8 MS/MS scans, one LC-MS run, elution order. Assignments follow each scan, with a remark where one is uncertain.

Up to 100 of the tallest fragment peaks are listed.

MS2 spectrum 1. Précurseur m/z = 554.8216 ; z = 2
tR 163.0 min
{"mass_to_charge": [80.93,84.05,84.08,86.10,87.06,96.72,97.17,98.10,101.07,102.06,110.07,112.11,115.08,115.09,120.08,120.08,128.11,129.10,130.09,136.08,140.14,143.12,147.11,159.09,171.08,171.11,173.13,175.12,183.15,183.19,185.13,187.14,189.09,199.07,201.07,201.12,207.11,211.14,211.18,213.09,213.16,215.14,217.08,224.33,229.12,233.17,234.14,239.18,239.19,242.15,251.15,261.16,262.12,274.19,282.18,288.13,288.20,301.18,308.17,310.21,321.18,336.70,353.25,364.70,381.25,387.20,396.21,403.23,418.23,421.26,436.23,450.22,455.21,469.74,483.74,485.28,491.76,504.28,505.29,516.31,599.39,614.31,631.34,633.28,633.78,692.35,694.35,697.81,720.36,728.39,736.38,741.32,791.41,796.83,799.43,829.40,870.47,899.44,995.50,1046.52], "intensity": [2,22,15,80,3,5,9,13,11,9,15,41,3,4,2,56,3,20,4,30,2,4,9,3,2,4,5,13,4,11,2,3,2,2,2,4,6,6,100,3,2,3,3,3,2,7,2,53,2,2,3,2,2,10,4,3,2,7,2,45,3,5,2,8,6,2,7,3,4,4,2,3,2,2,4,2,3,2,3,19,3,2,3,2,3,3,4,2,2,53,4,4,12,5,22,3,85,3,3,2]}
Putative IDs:
* (+26)-VLAAPDIEVR 0.70
Fragment ions: imm(E-H2O) (84.05), imm(L/I) (86.10), a1 (98.10), imm(E) (102.06), y1 (175.12), int LA (185.13), int DI-CO (201.12), a2 (211.18), int PD (213.09), int DI (229.12), b2 (239.18), y2 (274.19), b3 (310.21), a4 (353.25), y6²⁺ (364.70), b4 (381.25), y3 (403.23), int PDIE (455.21), y4 (516.31), y5-NH3 (614.31), y5 (631.34), y6 (728.39), y7 (799.43), y8 (870.47)

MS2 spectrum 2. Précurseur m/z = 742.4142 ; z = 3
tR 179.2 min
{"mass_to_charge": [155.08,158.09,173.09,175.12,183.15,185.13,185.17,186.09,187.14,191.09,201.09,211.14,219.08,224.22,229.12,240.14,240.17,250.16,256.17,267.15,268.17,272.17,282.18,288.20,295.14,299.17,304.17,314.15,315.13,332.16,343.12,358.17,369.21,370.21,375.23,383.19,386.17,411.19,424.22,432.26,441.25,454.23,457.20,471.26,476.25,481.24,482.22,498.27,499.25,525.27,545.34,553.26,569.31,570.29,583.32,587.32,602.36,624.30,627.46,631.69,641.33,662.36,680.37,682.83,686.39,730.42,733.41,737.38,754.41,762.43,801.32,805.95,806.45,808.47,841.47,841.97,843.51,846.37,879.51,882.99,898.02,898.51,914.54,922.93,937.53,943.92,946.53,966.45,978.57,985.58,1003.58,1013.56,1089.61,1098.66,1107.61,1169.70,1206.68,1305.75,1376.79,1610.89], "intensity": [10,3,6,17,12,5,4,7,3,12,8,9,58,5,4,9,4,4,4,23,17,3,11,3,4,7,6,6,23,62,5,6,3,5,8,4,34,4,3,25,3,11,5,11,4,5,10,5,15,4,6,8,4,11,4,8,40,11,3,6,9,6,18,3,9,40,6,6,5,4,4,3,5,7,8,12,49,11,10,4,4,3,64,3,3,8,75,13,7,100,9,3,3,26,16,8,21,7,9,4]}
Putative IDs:
* M(ox)ALPIASFAVVEVAKPHLGEK selected as M+2 0.99
Formula: C102H167N25O28S | Matched intensity: 34% | Taxon: Drosophila melanogaster | Order not shown by the fragments: M1-A2, P4-I5, H17-K21
Fragment ions: b2-CH4SO (155.08), a2 (191.09), b2 (219.08), b3-CH4SO (268.17), int ALP (282.18), a3 (304.17), b3-H2O (314.15), b3 (332.16), int PIAS (369.21), y5 (583.32), int PIASFA (587.32), y6-H2O (662.36), y6 (680.37), y14²⁺ (762.43), y15²⁺ (805.95), y15²⁺ 13C (806.45), y7 (808.47), y16²⁺ (841.47), y16²⁺ 13C (841.97), y8 (879.51), y18²⁺ (946.53), y9 (978.57), y10-H2O (1089.61), y10 (1107.61), y11 (1206.68), y12 (1305.75), y13 (1376.79), y15 (1610.89)

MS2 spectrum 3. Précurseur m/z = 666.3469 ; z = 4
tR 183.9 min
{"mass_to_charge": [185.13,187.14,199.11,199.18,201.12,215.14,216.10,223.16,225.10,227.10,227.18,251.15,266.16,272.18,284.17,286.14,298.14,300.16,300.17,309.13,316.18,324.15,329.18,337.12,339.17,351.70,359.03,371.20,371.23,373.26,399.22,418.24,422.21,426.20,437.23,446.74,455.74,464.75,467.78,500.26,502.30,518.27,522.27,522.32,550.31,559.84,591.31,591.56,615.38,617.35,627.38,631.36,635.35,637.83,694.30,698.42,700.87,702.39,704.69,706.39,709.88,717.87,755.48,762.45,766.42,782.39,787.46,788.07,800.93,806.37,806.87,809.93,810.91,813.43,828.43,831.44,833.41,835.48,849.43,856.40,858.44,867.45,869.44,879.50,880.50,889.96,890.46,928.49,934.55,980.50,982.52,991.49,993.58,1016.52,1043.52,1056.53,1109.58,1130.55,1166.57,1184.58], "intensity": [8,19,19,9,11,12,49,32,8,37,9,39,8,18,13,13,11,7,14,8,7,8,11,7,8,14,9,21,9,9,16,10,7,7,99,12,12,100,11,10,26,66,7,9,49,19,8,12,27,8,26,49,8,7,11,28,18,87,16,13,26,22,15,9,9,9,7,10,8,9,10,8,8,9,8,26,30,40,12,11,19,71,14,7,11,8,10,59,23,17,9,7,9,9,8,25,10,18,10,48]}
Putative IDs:
* IWHIPEKGLEQSLSDPEAIFSHK selected as M+1 0.99
Formula: C122H185N31O36 | Matched intensity: 63% | Order not shown by the fragments: P5-S12, H22-K23
Fragment ions: int AI (185.13), int PE-CO (199.11), int SL (201.12), int QS (216.10), int HI-CO (223.16), int SH (225.10), int PE (227.10), int HI (251.15), y2-H2O (266.16), a2 (272.18), y2 (284.17), int PEA (298.14), int GLE (300.16), b2 (300.17), y5²⁺ (316.18), int WH (324.15), int QSL (329.18), y6²⁺ (351.70), y3 (371.20), b3 (437.23), y8-H2O²⁺ (455.74), y8²⁺ (464.75), y4-H2O (500.26), y4 (518.27), y9²⁺ (522.27), a4 (522.32), b4 (550.31), y21⁴⁺ (591.31), y21⁴⁺ 13C (591.56), y5 (631.36), y22⁴⁺ (637.83), b12-H2O²⁺ (700.87), y6 (702.39), y19³⁺ (704.69), b12²⁺ (709.88), b13²⁺ (766.42), y21³⁺ (788.07), b14-H2O²⁺ (800.93), b14²⁺ (809.93), y7-H2O (813.43), y7 (831.44), b15-H2O²⁺ (858.44), b15²⁺ (867.45), y8 (928.49), b17²⁺ (980.50), y9 (1043.52), y19²⁺ (1056.53), y10 (1130.55)

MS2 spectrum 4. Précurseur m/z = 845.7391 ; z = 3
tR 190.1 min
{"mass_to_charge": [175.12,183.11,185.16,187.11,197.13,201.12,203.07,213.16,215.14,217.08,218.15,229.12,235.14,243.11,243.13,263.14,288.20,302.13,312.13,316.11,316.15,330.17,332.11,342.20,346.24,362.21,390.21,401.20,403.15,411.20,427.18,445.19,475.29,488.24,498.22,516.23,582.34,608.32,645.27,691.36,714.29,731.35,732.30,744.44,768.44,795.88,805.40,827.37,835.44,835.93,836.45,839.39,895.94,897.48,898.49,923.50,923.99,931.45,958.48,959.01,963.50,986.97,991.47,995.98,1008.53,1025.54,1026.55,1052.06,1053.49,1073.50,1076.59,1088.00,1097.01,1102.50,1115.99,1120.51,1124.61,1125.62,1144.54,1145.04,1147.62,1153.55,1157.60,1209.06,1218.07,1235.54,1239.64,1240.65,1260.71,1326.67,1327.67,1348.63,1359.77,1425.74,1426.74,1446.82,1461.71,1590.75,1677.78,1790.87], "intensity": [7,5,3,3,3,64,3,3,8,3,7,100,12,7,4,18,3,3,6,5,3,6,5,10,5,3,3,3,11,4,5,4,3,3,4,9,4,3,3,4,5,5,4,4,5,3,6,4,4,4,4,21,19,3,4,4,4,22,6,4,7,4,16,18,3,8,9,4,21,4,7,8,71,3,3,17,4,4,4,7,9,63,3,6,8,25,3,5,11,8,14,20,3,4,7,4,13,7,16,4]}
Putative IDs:
* VEISDEALSELLDEGENSEEKAK selected as M+1 0.99
Formula: C105H172N26O46 | Matched intensity: 69% | Taxon: Drosophila melanogaster | Order not shown by the fragments: G15-E16, S18-E19, A22-K23
Fragment ions: a2 (201.12), int SD (203.07), int EI-CO (215.14), int SE (217.08), y2 (218.15), b2 (229.12), int EI (243.13), int DEA (316.11), int ISD (316.15), int EIS (330.17), int SDE (332.11), b3 (342.20), y3 (346.24), int EALS (401.20), int SDEA (403.15), int EISD (445.19), y4 (475.29), y6 (691.36), y13²⁺ (731.35), y14²⁺ (795.88), y7 (805.40), y15²⁺ (839.39), y16²⁺ (895.94), y17²⁺ (931.45), y18-H2O²⁺ (986.97), y9 (991.47), y18²⁺ (995.98), y19²⁺ (1053.49), b10 (1073.50), y20-H2O²⁺ (1088.00), y20²⁺ (1097.01), y10-H2O (1102.50), y10 (1120.51), y21-H2O²⁺ (1144.54), y21-NH3²⁺ (1145.04), y21²⁺ (1153.55), y22-H2O²⁺ (1209.06), y22²⁺ (1218.07), y11 (1235.54), y12 (1348.63), y13 (1461.71), y14 (1590.75), y15 (1677.78), y16 (1790.87)

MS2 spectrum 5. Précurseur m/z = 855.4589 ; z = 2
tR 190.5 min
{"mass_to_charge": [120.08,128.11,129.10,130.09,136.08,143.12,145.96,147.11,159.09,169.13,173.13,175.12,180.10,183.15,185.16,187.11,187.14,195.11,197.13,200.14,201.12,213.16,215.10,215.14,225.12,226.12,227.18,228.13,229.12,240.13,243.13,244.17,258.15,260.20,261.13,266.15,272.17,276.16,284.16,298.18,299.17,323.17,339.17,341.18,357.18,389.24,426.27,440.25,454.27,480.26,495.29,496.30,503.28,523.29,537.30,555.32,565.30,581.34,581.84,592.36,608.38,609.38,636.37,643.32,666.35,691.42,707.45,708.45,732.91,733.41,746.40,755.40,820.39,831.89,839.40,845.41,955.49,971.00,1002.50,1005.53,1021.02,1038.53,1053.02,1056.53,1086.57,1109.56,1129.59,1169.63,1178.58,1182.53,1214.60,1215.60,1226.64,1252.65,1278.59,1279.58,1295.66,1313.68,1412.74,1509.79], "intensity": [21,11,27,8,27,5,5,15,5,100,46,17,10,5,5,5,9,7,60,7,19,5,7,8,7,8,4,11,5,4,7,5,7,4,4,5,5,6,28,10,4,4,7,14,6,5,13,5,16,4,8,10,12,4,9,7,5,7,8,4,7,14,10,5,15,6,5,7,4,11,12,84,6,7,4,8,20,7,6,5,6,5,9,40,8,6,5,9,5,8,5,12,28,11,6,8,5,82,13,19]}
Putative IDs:
* SIPVSGLTVW(kyn)YNLEK 0.90
Formula: C79H124N18O24 | Matched intensity: 67% | Taxon: Drosophila melanogaster | Order not shown by the fragments: S1-I2, V9-W10
Fragment ions: y1-H2O (129.10), y1-NH3 (130.09), imm(Y) (136.08), y1 (147.11), imm(W) (159.09), int PV-CO (169.13), a2 (173.13), int VS (187.11), int LT-CO (187.14), int PV (197.13), int NL-CO (200.14), b2 (201.12), int LT (215.14), int LE-H2O (225.12), int NL (228.13), int LE (243.13), y2-H2O (258.15), int PVS-H2O (266.15), y2 (276.16), int PVS (284.16), b3 (298.18), int NLE-H2O (339.17), int PVSG (341.18), int NLE (357.18), y3 (389.24), int PVSGL (454.27), y4 (503.28), b6-H2O (523.29), int PVSGLT (555.32), b7-H2O (636.37), y5 (666.35), y13-H2O²⁺ (746.40), y13²⁺ (755.40), y6-NH3 (839.40), y7 (955.49), y8-H2O (1038.53), y8 (1056.53), y9 (1169.63), y10 (1226.64), y11-H2O (1295.66), y11 (1313.68), y12 (1412.74), y13 (1509.79)

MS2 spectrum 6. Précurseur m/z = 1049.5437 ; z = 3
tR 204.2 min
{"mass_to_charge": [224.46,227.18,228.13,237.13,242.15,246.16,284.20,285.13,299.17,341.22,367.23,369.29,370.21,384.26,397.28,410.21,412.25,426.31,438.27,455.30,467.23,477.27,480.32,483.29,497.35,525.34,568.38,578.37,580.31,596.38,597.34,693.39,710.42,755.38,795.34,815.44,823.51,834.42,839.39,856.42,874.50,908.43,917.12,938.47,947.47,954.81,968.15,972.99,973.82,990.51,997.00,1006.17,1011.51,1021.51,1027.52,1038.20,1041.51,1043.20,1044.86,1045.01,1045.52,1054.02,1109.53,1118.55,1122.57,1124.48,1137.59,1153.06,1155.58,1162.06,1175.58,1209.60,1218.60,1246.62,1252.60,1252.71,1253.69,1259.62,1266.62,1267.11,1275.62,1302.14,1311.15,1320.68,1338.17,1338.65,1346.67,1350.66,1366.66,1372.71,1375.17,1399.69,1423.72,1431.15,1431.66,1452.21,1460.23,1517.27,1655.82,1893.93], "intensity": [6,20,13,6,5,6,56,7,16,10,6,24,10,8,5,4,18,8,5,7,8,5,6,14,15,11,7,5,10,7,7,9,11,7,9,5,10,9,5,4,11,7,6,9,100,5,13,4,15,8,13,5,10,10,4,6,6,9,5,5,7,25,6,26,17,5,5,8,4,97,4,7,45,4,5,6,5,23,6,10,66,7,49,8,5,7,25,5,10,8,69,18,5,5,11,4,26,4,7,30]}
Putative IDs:
* ILGLGAANLSENVPEGTHLHTLLC(nem)SGTFR selected as M+1 0.99
Formula: C138H221N39O43S | Matched intensity: 75% | Order not shown by the fragments: P14-E15, G16-T17, C24-R29
Fragment ions: b2 (227.18), int NL (228.13), int LGA (242.15), b3 (284.20), int ANL (299.17), int LGLG (341.22), a4 (369.29), int AANL (370.21), b4 (397.28), a6 (497.35), b6 (525.34), a7 (568.38), b7-H2O (578.37), b7 (596.38), b8-NH3 (693.39), b8 (710.42), y12²⁺ (755.38), y6 (795.34), b9 (823.51), y14²⁺ (834.42), y7 (908.43), y16-H2O²⁺ (938.47), y16²⁺ (947.47), y26³⁺ (954.81), y27³⁺ (973.82), y17²⁺ (997.00), y28³⁺ (1011.51), y8 (1021.51), p-H2O³⁺ (1043.20), y18-H2O²⁺ (1045.01), y18-NH3²⁺ (1045.52), y18²⁺ (1054.02), y19-H2O²⁺ (1109.53), y19²⁺ (1118.55), y9 (1122.57), y20-H2O²⁺ (1153.06), y20²⁺ (1162.06), y21-H2O²⁺ (1209.60), y21²⁺ (1218.60), y10 (1259.62), y22-H2O²⁺ (1266.62), y22-NH3²⁺ (1267.11), y22²⁺ (1275.62), y23-H2O²⁺ (1302.14), y23²⁺ (1311.15), y24²⁺ (1346.67), y25-NH3²⁺ (1366.66), y11 (1372.71), y25²⁺ (1375.17), y27²⁺ (1460.23), y16 (1893.93)

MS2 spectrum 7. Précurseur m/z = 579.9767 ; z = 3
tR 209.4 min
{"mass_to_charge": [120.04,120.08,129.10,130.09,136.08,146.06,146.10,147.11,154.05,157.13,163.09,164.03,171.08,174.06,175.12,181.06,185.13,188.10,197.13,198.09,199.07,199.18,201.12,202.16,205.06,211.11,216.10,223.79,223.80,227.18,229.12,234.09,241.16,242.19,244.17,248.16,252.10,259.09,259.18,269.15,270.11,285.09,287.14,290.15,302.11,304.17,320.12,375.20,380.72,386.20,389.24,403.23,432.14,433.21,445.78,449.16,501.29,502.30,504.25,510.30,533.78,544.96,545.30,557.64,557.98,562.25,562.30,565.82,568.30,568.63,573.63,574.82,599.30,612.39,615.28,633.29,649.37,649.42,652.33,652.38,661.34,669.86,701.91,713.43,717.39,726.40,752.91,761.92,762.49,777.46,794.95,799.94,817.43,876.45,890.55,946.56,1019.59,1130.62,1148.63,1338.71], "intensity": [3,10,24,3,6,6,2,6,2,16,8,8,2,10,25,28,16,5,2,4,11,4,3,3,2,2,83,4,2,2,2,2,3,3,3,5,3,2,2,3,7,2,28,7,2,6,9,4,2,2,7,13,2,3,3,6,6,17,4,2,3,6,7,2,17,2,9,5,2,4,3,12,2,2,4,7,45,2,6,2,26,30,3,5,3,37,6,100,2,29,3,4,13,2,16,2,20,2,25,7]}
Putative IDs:
* SQALW(kyn)EEIKFVLDR 0.90
Formula: C79H124N20O24 | Matched intensity: 73% | Taxon: Drosophila melanogaster | Order not shown by the fragments: S1-Q2
Fragment ions: imm(F) (120.08), int AL-CO (157.13), y1 (175.12), int AL (185.13), a2 (188.10), b2-H2O (198.09), b2-NH3 (199.07), int LD-CO (201.12), b2 (216.10), int LD (229.12), int IK (242.19), int EE (259.09), b3-NH3 (270.11), b3 (287.14), y2 (290.15), int W(kyn)E-H2O (302.11), int LW(kyn) (304.17), int W(kyn)E (320.12), int ALW(kyn) (375.20), y6-NH3²⁺ (380.72), y3-NH3 (386.20), y6²⁺ (389.24), y3 (403.23), int LW(kyn)E (433.21), y7²⁺ (445.78), int W(kyn)EE (449.16), y8-H2O²⁺ (501.29), y4 (502.30), int ALW(kyn)E (504.25), y8²⁺ (510.30), int LW(kyn)EE (562.25), y9-H2O²⁺ (565.82), y9²⁺ (574.82), y5 (649.37), y10-NH3²⁺ (661.34), y10²⁺ (669.86), y11-H2O²⁺ (717.39), y11²⁺ (726.40), y12-H2O²⁺ (752.91), y12²⁺ (761.92), y6 (777.46), y13-NH3²⁺ (817.43), y7 (890.55), y8 (1019.59), y9-H2O (1130.62), y9 (1148.63), y10 (1338.71)

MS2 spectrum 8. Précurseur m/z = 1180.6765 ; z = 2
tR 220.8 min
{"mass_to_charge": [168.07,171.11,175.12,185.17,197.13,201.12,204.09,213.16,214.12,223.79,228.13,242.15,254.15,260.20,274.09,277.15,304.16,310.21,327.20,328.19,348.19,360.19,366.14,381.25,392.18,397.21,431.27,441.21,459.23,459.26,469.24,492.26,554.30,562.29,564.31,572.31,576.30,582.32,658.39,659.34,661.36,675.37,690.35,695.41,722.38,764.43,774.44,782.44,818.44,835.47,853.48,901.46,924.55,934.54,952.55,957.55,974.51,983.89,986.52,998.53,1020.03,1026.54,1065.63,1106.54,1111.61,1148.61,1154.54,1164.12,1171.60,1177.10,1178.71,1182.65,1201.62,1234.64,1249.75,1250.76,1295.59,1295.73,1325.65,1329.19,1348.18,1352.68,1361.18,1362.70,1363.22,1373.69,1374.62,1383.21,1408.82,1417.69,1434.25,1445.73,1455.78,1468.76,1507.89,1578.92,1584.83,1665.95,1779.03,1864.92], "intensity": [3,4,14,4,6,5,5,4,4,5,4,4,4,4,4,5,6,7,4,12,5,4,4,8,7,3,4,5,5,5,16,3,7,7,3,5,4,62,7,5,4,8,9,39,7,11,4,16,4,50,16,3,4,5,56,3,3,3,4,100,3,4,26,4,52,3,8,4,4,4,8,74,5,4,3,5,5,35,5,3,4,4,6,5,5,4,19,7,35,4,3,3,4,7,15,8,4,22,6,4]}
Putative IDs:
* (+26)-VAGTNLLSAVLIALPQDLLQER 0.90
Matched intensity: 69% | Taxon: Drosophila melanogaster | Order not shown by the fragments: V1-A2, T4-N5, P15-D17, L18-Q20
Fragment ions: int AV (171.11), y1 (175.12), int VL-CO (185.17), b2 (197.13), int LS (201.12), int VL (213.16), int NL (228.13), int LQ (242.15), b3 (254.15), y2 (304.16), b5 (469.24), b6-H2O (564.31), b6 (582.32), y5 (658.39), b7 (695.41), b8-H2O (764.43), b8 (782.44), b9-H2O (835.47), b9 (853.48), a10 (924.55), b10-H2O (934.54), b10 (952.55), y8 (998.53), b11 (1065.63), y9 (1111.61), b12 (1178.71), y10 (1182.65), b13 (1249.75), b13 13C (1250.76), y11 (1295.73), y12 (1408.82), y13 (1507.89), y14 (1578.92), y15 (1665.95), y16 (1779.03)

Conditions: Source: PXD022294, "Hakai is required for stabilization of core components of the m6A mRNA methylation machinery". Organism of origin: Drosophila melanogaster. The sample: strain: S2R+; material: cells; genotype: control knockdown (lacZ dsRNA). Protein digestion was performed with trypsin. Tandem mass spectra were obtained on Q Exactive Plus by means of HCD fragmentation.